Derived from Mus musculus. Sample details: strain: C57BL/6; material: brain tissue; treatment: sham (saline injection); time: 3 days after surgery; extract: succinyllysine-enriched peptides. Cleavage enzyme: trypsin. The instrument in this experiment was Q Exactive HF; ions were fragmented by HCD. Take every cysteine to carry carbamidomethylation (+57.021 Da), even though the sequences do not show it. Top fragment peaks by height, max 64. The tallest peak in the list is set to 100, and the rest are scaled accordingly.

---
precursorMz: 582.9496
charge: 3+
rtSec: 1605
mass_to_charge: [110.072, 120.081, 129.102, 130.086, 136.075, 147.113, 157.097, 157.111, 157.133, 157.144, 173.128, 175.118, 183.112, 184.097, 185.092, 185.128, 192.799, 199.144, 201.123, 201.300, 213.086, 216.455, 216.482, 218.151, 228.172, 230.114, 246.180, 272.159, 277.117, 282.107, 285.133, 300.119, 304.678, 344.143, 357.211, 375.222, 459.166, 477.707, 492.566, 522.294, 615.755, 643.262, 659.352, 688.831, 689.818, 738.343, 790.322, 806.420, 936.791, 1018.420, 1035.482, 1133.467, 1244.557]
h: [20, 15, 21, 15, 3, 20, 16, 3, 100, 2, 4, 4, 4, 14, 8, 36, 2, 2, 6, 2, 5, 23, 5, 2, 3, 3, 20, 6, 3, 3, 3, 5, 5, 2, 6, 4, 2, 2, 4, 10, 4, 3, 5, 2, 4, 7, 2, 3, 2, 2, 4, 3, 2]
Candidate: AISPDK(+100.02)DNFHFEVK
Match confidence: very high
Other candidates: none close
Modified residues: succinylation on K6; Mass error: +0.5 ppm; Explained intensity: 80%; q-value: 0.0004; From protein: NAD(P) transhydrogenase, mitochondrial (Nnt, Q61941); Location: 398-411; Neutral mass: 1745.827 Da
What each peak is:
- 110.072: imm. H
- 120.081: imm. F
- 129.102: y1-H2O
- 130.086: y1-NH3
- 147.113: y1
- 157.097: int. SP-CO
- 157.133: a2
- 173.128: int. IS-CO
- 183.112: int. IS-H2O
- 185.092: int. SP
- 185.128: b2
- 201.123: int. IS
- 213.086: int. PD
- 228.172: y2-H2O
- 246.180: y2
- 272.159: b3
- 277.117: int. FE
- 282.107: int. SPD-H2O
- 285.133: int. FH
- 300.119: int. SPD
- 344.143: int. DK(+100.02)
- 357.211: y3-H2O
- 375.222: y3
- 492.566: y11^3
- 522.294: y4
- 659.352: y5
- 689.818: y10^2
- 738.343: y11^2
- 806.420: y6
- 1035.482: y8